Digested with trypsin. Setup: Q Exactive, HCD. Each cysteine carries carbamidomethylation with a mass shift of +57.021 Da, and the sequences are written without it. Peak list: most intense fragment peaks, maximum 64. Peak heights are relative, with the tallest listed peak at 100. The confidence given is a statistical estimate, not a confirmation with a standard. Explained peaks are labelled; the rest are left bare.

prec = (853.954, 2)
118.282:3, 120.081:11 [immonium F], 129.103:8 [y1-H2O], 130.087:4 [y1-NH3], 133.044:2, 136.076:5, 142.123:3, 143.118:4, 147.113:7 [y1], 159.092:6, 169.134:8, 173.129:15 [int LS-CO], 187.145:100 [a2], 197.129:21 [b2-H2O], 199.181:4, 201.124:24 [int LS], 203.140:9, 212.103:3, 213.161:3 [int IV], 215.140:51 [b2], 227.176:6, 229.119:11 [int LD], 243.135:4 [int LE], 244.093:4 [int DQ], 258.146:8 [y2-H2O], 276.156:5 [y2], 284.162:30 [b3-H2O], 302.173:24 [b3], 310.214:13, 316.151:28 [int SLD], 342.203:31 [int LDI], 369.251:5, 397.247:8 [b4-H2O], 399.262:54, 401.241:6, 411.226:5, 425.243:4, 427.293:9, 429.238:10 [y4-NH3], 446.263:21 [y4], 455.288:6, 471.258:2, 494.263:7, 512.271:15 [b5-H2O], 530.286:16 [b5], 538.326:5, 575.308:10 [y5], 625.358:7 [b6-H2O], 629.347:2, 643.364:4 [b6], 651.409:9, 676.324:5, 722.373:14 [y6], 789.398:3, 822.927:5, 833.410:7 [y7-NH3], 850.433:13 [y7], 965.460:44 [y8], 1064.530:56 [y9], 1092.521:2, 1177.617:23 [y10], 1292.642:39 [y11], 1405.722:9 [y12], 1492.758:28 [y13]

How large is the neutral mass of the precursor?
Multiplying (m/z − 1.00728) by 2 gives a neutral mass of 1705.893 Da.

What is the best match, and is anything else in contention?
TLSLDIVDQFEGLEK
Confidence: 99%
Runners-up: nothing close

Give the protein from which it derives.
Alanine--glyoxylate aminotransferase (NEMVEDRAFT_v1g170730, A7SHM7), residues 270 to 284.

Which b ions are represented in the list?
b2, b3, b5 and b6.

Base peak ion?
m/z 187.145 is identified as a2, representing the first 2 residues (TL), charge 1+, minus CO.